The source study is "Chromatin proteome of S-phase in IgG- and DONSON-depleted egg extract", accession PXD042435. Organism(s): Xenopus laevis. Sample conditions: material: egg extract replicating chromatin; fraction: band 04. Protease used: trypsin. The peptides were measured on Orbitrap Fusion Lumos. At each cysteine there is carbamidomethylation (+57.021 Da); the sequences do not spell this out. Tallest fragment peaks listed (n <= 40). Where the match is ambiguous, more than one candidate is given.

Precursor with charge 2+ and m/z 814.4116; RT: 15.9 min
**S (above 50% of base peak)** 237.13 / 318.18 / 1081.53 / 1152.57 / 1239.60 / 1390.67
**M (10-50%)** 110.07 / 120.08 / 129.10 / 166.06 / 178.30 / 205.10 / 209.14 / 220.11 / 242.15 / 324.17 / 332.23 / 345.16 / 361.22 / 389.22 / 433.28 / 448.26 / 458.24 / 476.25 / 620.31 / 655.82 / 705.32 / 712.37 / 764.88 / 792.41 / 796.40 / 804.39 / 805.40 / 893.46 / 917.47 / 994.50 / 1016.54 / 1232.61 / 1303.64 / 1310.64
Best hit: FGLASASTTTEETGKK - 99%
Calculated mass: 1626.8101 Da; Backbone bonds with an ion: 10 of 15; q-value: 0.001; Observed mass: 1626.809 Da; Order not shown by the fragments: F1-G2, T10-E12, G14-K16
Fragment assignments:
y12	1239.60
y10	1081.53
b3	318.18
y11	1152.57
b2	205.10
y13	1310.64
y9	994.50
precursor-H2O++	805.40
y13++	655.82
y8	893.46
y7	792.41
y4	433.28
imm F	120.08
b4	389.22
b5	476.25
y3	332.23
a4	361.22
b5-H2O	458.24
y12++	620.31
y1-H2O	129.10
GLA internal	242.15
y14++	712.37
a5	448.26
Further peaks fit a co-eluting peptide: VHSASEVIVNDTEAR, charge 2, m/z 813.91; its peaks: b2 237.13, b3 324.17, y6 705.32, y7 804.39, y8 917.47, y9 1016.54, y11 1232.61, y13 1390.67